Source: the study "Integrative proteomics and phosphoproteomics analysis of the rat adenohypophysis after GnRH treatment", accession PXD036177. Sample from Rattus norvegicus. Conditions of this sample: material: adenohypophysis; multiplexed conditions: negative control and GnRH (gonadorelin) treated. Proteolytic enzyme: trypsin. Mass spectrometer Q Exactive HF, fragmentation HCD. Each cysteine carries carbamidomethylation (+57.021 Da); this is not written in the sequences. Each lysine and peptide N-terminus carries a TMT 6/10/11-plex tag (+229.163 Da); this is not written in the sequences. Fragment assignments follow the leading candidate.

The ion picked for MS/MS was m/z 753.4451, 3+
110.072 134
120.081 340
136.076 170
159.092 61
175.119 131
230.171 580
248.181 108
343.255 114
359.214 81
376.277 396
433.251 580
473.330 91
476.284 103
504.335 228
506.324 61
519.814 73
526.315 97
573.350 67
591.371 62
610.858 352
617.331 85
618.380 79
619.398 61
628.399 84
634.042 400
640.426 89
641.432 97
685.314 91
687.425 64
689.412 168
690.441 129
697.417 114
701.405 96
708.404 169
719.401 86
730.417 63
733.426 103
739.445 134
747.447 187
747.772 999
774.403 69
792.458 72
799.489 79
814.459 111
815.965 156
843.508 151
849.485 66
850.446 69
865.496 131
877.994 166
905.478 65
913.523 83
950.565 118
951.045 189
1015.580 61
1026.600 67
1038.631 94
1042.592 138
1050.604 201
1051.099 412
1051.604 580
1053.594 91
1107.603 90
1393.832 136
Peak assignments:
230.171 whole tag
359.214 b1
376.277 y1
433.251 y5^2
504.335 y2
519.814 b7^2
610.858 y8^2
628.399 b3
634.042 y14^3
697.417 b10^2
747.447 prec-H2O^3
747.772 prec-NH3^3
815.965 y12^2
865.496 y5
877.994 b13^2
950.565 y14^2
1393.832 b10
Top hit: EIRPALELLEPIEQK and a sodium ion in place of a proton (+21.982 Da), position not fixed by the fragments
Estimated confidence: fairly confident
Protein match: Rab GDP dissociation inhibitor beta (Gdi2, P50399)
Residues: 365-379
Precursor neutral mass: 2257.313 Da